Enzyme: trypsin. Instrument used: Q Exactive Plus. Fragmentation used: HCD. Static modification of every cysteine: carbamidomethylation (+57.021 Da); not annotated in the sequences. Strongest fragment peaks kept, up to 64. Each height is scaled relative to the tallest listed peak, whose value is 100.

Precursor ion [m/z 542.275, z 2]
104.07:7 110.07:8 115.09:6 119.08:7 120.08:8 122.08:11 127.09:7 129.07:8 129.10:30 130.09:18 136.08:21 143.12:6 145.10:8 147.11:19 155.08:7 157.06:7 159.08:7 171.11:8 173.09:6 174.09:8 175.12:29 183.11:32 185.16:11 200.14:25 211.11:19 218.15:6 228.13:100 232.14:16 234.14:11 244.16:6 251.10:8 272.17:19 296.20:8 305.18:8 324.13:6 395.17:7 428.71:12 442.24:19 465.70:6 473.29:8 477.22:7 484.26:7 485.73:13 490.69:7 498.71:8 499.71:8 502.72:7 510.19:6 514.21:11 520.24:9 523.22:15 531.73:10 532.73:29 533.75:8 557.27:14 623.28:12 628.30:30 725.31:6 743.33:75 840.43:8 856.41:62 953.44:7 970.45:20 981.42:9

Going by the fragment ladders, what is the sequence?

A precursor at m/z 542.275 with charge 2+ means a neutral mass of 1082.535 Da.

y ladder as read from the C-terminus, with water plus a proton (19.018) as the base:
y1 147.11: +128.09 = K
y2 234.14: +87.03 = S
y3 305.18: +71.04 = A
y4 442.24: +137.06 = H
y5 557.27: +115.03 = D
y6 628.30: +71.03 = A
y7 743.33: +115.03 = D
y8 856.41: +113.08 = L/I
y9 970.45: +114.04 = N
Last y ion to whole peptide (MH+): 113.09 = L/I

The match is the peptide LNLDADHASK. Its calculated mass is 1082.536 Da. The ladders do not distinguish L from I.

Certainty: very high
Assignments: 110.07 immonium H; 129.10 y1-H2O+; 130.09 y1-NH3+; 147.11 y1+; 159.08 internal AS; 200.14 a2+; 211.11 b2-NH3+; 228.13 b2+; 234.14 y2+; 305.18 y3+; 324.13 internal ADH; 395.17 internal ADHA; 428.71 y8++; 442.24 y4+; 477.22 y9-NH3++; 485.73 y9++; 557.27 y5+; 628.30 y6+; 743.33 y7+; 856.41 y8+; 953.44 y9-NH3+; 970.45 y9+